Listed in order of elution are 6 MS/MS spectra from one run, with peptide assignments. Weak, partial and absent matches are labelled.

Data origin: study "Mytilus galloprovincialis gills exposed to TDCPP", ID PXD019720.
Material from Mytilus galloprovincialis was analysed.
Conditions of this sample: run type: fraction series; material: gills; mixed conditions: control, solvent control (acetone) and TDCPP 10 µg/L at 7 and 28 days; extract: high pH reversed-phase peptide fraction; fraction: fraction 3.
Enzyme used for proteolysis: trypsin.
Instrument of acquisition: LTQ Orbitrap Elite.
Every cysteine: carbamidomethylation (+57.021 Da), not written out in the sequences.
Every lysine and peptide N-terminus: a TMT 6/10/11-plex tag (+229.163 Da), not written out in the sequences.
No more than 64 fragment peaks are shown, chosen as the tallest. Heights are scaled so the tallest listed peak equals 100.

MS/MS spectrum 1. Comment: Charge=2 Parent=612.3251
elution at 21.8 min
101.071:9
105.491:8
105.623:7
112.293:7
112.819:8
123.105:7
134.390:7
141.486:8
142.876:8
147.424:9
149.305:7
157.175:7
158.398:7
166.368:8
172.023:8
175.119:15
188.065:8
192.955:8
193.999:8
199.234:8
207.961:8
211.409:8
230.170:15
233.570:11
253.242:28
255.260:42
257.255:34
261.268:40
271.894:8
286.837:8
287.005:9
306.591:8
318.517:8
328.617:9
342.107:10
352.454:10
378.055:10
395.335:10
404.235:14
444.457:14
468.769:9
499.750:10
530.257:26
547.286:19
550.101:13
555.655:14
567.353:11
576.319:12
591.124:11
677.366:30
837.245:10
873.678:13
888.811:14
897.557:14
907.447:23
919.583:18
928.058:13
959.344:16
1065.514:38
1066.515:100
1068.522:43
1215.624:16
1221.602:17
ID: SSATTPSSTR
Probability correct: 75%
Marked peaks: 677.366 is b5, 530.257 is y5-NH3, 907.447 is y9, 547.286 is y5, 175.119 is y1, 230.170 is cleaved tag, 404.235 is b2, 576.319 is b4

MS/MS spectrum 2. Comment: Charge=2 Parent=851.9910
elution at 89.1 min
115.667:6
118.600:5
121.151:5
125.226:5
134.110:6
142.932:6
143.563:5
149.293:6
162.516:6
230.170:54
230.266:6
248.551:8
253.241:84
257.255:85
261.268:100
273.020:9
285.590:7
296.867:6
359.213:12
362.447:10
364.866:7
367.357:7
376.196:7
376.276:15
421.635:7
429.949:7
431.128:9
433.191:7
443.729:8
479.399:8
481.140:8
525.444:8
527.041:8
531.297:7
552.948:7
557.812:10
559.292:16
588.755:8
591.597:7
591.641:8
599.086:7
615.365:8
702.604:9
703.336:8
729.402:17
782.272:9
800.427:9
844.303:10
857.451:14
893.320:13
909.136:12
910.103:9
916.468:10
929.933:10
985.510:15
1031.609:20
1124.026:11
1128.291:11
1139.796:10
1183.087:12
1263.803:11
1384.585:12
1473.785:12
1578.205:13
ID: EAEIGAGQQTIK
Probability correct: 90%
Marked peaks: 230.170 is cleaved tag, 1031.609 is y8, 729.402 is b5, 559.292 is b3, 985.510 is b8, 376.276 is y1, 857.451 is b7, 359.213 is b1, 800.427 is b6, 531.297 is a3

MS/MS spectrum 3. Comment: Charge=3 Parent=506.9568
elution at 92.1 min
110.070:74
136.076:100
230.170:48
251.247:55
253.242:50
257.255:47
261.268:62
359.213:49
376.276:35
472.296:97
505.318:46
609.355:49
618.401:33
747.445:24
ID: ELHYEIEK
Probability correct: 98%
Marked peaks: 136.076 is Imm-Y, 472.296 is b2, 110.070 is Imm-H, 359.213 is b1, 609.355 is b3, 230.170 is cleaved tag, 505.318 is y2, 376.276 is y1, 618.401 is y3, 747.445 is y4

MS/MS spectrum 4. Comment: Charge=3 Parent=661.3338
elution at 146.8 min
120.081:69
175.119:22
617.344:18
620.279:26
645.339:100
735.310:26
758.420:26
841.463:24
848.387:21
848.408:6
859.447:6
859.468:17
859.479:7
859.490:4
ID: QSAELTFQLDQMADR
Probability correct: 98%
Marked peaks: 645.339 is b4, 120.081 is Imm-F, 620.279 is y5, 758.420 is b5, 735.310 is y6, 841.463 is b6-H2O, 175.119 is y1, 848.387 is y7, 617.344 is a4, 859.468 is b6

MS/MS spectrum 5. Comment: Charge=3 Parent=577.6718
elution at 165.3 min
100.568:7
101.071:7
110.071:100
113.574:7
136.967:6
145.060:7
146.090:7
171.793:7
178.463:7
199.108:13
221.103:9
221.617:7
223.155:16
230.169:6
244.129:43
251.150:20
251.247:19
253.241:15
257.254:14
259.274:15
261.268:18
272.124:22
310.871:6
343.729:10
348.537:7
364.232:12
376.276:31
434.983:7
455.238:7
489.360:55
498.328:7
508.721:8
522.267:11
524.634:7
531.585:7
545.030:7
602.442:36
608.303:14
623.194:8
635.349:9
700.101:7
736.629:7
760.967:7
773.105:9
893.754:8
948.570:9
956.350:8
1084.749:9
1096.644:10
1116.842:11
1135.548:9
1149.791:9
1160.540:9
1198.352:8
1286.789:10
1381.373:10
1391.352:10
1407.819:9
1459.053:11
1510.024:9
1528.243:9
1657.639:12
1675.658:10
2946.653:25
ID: no confident match

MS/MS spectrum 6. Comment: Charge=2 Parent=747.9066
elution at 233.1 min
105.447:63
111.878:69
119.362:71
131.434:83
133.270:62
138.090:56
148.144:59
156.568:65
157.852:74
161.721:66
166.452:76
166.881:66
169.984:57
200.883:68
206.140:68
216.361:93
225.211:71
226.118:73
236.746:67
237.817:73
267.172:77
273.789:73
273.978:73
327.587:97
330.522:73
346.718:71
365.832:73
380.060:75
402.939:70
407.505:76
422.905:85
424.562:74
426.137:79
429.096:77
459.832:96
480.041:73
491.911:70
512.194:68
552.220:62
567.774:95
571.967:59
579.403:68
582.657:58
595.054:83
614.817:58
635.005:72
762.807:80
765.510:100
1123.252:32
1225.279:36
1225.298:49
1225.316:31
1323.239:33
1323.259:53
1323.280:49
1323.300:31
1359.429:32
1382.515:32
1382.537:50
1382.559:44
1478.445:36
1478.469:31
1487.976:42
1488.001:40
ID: no confident match